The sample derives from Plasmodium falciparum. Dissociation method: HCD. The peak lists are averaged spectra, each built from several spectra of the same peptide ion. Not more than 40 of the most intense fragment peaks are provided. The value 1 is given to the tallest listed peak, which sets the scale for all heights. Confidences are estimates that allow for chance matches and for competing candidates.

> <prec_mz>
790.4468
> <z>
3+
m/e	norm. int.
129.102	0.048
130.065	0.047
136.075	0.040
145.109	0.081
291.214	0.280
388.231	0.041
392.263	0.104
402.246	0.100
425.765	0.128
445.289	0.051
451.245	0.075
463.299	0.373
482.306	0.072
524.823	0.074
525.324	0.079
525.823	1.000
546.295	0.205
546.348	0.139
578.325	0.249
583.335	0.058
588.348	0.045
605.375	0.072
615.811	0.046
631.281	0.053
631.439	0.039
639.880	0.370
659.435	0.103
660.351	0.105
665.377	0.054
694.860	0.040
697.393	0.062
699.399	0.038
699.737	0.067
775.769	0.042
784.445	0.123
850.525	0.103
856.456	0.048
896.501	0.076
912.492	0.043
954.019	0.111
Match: [+144.1021]-EK[+144.1021]LTSEDLDSIK[+144.1021]DATK[+144.1021]
How sure: 99%
Alternatives: n/a
Molecular formula: C91[13C]12H177N23[15N]4O35
Annotation:
525.823: y7++
463.299: y3
639.880: y9++
291.214: y1
578.325: y4
546.295: b7++
546.348: b2
425.765: y5++
784.445: p-H2O+++
954.019: b13++
660.351: b9++
392.263: y2
850.525: y5
659.435: b3
145.109: intact tag
896.501: b12++
482.306: y6++
699.737: y15+++ 13C
697.393: y10++
583.335: y8++
445.289: y3-H2O
588.348: DSIK[+144.1021] internal
912.492: y14++
388.231: K[+144.1021]D internal
694.860: b10-H2O++
631.439: a3
699.399: y15+++